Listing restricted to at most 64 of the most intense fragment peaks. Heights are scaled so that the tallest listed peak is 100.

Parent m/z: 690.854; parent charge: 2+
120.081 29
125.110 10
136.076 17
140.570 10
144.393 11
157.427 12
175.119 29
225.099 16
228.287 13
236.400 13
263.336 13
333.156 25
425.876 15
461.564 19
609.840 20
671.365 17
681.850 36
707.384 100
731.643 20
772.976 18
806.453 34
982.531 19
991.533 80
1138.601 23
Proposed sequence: QNFGQVANAYIR
Probability correct: 0.90
Not ruled out: none
PTMs: none
Chemical formula: C61H93N19O18
Theoretical neutral mass: 1379.6946 Da
Matched intensity: 65%
Cleavages seen: 5 of 11
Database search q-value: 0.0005
Protein match: Chemical-damaging agent resistance protein C (THSYN_05180, A0A2K8UGK8)
Residues: 119-130
Fragment annotation:
120.081 29 imm F
125.110 10 ?
136.076 17 imm Y
140.570 10 ?
144.393 11 ?
157.427 12 ?
175.119 29 y1
225.099 16 b2-H2O
228.287 13 ?
236.400 13 ?
263.336 13 ?
333.156 25 int(FGQ)
425.876 15 ?
461.564 19 ?
609.840 20 ?
671.365 17 ?
681.850 36 precursor-H2O++
707.384 100 y6
731.643 20 ?
772.976 18 ?
806.453 34 y7
982.531 19 ?
991.533 80 y9
1138.601 23 y10

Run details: The origin of the sample is Candidatus Thiodictyon syntrophicum str. Cad16. Sample conditions: strain: Cad16T; genome: GCA_002813775.1; material: cells from in situ dialysis bag culture; medium: autotrophic Pfennig's medium II; setting: Lake Cadagno chemocline, in situ. The digest was prepared with trypsin. Fragmentation was carried out by HCD, with Q Exactive as the instrument.